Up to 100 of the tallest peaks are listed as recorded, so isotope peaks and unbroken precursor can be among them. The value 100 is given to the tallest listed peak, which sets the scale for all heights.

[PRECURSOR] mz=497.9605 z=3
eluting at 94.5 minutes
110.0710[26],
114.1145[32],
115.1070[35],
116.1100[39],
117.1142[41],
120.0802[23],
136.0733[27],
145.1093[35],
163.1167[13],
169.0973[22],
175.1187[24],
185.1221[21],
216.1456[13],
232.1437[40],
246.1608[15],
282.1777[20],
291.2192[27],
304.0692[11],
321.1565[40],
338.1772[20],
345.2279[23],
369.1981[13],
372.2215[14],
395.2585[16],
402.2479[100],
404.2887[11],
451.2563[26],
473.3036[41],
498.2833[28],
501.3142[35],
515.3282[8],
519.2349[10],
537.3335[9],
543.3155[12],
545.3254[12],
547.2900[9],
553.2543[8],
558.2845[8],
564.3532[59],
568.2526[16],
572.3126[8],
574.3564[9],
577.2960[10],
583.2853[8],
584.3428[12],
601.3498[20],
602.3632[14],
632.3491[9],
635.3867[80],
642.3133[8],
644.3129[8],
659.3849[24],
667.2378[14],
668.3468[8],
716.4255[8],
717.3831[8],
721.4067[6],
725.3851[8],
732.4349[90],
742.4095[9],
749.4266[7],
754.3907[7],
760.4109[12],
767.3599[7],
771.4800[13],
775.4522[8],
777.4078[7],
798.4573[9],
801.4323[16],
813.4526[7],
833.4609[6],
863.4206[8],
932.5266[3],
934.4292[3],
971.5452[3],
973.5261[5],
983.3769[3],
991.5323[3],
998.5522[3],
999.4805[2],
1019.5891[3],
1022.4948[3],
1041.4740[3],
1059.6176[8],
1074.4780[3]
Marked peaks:
114.1145 reporter
115.1070 reporter
116.1100 reporter
117.1142 reporter
136.0733 Y immonium
145.1093 tag ion
169.0973 int(PA)
175.1187 y1
232.1437 b1
321.1565 y2-NH3
338.1772 y2
345.2279 b2
402.2479 b3
501.3142 b4
564.3532 y4
584.3428 b5-H2O
602.3632 b5
635.3867 y5
659.3849 b6
732.4349 y6
742.4095 b7-H2O
Sequences that fit:
#1 [iTRAQ4plex]-SLGVTGTPAIIYR: near certain
PTMs: an iTRAQ 4-plex tag on the N-terminus
Error: +1.2 ppm
Matched intensity: 53%
Bonds covered: 11 of 12
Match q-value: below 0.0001
Taxon: Acidithiobacillus ferrooxidans
Observed mass: 1490.860 Da
Order not shown by the fragments: none

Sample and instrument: The origin of the sample is Acidithiobacillus ferrooxidans ATCC 53993. Sample conditions: strain: ATCC 53993; material: cells; itraq mix: control (114), adapted to 100 mM CdSO4 (115), 60 min shock in 75 mM CdSO4 (116). Protein cleavage by trypsin. Recorded on TripleTOF 5600.